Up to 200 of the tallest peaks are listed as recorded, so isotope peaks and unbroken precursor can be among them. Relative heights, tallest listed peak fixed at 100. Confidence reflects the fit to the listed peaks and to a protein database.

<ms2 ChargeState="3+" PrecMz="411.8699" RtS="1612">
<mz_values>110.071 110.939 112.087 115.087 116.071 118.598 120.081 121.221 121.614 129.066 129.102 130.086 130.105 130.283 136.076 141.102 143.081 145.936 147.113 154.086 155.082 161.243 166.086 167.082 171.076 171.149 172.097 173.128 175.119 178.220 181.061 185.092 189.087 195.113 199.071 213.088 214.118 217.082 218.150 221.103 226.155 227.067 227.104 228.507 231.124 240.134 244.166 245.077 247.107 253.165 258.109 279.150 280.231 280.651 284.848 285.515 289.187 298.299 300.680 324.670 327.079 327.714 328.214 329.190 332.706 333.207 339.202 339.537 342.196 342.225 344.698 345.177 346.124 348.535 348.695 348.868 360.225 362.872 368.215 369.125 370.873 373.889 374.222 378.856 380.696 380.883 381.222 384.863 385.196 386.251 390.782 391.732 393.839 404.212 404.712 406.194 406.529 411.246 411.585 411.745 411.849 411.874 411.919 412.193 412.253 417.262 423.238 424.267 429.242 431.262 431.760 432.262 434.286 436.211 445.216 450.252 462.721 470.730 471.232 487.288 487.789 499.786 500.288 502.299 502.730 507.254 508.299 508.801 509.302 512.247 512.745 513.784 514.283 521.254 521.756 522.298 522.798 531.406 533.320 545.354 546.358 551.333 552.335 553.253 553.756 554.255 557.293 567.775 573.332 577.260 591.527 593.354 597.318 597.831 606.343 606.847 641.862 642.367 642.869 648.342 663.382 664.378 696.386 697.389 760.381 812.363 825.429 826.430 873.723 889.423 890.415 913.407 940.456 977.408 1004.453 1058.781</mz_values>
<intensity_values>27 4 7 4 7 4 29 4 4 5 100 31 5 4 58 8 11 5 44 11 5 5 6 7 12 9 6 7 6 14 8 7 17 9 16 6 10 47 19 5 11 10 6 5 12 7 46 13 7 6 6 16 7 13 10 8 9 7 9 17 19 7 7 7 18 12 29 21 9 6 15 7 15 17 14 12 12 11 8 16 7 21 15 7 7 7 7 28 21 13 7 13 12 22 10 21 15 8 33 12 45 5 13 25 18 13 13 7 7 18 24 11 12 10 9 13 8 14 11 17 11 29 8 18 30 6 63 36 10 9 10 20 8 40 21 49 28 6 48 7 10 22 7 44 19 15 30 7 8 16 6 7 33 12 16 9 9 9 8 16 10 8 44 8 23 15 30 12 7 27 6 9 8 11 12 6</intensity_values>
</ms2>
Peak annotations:
  129.102 y1-H2O
  136.076 immonium Y
  533.320 y4-CH4SO
  696.386 y5-CH4SO
  147.113 y1
  553.253 y8^2
  521.254 y8-CH4SO^2
  597.318 y4
  130.086 y1-NH3
  825.429 y6-CH4SO
  502.730 y7^2
  120.081 immonium F
  889.423 y6
  760.381 y5
  521.756 y8-CH4SO^2 isotope
  406.194 parent-NH3^3
  553.756 y8^2 isotope
  346.124 int. TDE
  554.255 y8^2 2nd isotope
  406.529 parent-NH3^3 isotope
  470.730 b7^2
  348.695 y5-CH4SO^2
  386.251 y3-CH4SO
  450.252 y3
  826.430 y6-CH4SO isotope
  1004.453 y7
  471.232 b7^2 isotope
  436.211 y6-H2O^2
  445.216 y6^2
  697.389 y5-CH4SO isotope
  940.456 b7
  380.696 y5^2
  112.087 immonium R-NH3
  345.177 b3
  130.105 y1-H2O isotope
Suggested sequence: KTDEYFRM[Oxidation]K - 99%
Formula: C54H84N14O17S
Theoretical neutral mass: 1232.5860 Da
Bonds covered: 8 of 8
Stretches of unproven order: none

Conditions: The sample was prepared from Homo sapiens. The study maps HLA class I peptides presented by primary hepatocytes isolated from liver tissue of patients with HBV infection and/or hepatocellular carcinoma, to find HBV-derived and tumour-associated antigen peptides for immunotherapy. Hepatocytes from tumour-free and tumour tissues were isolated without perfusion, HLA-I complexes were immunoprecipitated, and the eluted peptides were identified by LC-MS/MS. The sample: extract: HLA-I bound peptides (immunoprecipitation). No protease digestion was performed before the peptides were measured. The instrument in this experiment was Orbitrap Fusion Lumos; ions were fragmented by HCD.